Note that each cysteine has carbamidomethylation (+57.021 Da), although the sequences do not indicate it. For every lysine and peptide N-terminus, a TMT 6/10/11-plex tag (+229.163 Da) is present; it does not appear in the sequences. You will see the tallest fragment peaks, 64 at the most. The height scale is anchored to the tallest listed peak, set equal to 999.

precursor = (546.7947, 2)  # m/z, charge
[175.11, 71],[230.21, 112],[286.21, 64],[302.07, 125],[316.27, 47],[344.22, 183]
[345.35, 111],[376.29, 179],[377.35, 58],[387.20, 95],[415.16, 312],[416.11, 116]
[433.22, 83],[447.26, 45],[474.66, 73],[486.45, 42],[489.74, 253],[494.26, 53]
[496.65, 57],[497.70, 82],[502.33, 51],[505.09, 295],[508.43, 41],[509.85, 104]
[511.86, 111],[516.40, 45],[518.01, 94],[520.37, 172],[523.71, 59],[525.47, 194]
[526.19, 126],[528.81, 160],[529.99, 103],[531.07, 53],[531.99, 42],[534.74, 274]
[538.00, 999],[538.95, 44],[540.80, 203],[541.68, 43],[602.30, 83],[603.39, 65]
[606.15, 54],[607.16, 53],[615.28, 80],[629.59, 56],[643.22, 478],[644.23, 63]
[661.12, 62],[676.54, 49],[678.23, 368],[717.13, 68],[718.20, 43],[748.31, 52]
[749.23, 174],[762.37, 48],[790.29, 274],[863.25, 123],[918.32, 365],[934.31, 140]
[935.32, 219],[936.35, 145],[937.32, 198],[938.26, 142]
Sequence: NAPMFQR (almost certain)
Modifications: only the fixed ones | Elemental formula: C45[13C]4H78N13[15N]O12S | Monoisotopic mass: 1091.5749 Da | Share of listed intensity explained: 43% | Bond coverage: 5 of 6 | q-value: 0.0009
Assigned peaks: 175.11 y1+, 678.23 y5+, 749.23 y6+, 344.22 b1+, 415.16 b2+, 643.22 b4+, 790.29 b5+, 918.32 b6+, 661.12 y5-NH3+, 494.26 b3-H2O+, 387.20 a2+, 615.28 a4+, 762.37 a5+, 538.00 precursor-H2O++, 416.11 b2+ iso1, 644.23 b4+ iso1

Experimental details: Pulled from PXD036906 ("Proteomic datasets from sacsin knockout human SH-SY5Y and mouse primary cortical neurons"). Sample species: Mus musculus. Protein digestion was performed with trypsin. Fragmentation by CID. MS2 resolution: low (0.5 m/z tolerance).